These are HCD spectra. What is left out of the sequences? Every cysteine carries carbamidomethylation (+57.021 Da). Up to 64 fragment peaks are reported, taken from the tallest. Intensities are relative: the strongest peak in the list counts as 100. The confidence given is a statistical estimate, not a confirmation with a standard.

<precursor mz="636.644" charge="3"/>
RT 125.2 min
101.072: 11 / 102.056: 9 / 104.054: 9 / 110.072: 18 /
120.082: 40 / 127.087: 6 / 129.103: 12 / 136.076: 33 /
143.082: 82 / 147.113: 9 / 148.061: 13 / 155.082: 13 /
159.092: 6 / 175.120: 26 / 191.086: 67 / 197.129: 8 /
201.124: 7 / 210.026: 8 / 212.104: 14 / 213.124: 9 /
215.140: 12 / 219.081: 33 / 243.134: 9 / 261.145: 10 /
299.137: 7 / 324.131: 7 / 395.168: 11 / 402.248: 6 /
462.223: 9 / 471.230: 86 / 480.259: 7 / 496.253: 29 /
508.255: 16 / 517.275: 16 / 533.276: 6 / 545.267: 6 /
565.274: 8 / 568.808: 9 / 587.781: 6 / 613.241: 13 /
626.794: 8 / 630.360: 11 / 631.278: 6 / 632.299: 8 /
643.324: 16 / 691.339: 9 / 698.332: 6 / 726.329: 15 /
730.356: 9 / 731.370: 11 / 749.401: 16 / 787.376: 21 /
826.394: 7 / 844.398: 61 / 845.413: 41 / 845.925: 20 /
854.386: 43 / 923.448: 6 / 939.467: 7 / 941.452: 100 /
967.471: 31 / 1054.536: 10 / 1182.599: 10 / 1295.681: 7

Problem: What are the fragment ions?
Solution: y1 +R 175.120 | y4 +GYT 496.253 | y5 +F 643.324 | y6 +S 730.356 | y7 +G 787.376 | y8 +G 844.398 | y9 +P 941.452 | y9++ 471.230 | y10 +L 1054.536 | y11 +Q 1182.599 | y12 +I 1295.681 | b2 +SM 219.081 | b6 613.241 | b7 +I 726.329 | b8 +Q 854.386 | b9 +L 967.471 | y8-H2O 826.394 | y9-H2O 923.448 | y9-H2O++ 462.223 | a2 191.086 | a7 698.332 | internal PG-CO 127.087 | internal PG 155.082 | internal PGG 212.104 | internal PGGS 299.137 | internal GEH 324.131 | internal AGEH 395.168 | internal EHIQ 508.255 | imm. Q 101.072 | imm. E 102.056 | imm. M 104.054 | imm. H 110.072 | imm. F 120.082 | imm. Y 136.076

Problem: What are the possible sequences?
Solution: SMAGEHIQLPGGSFGYTR, 99%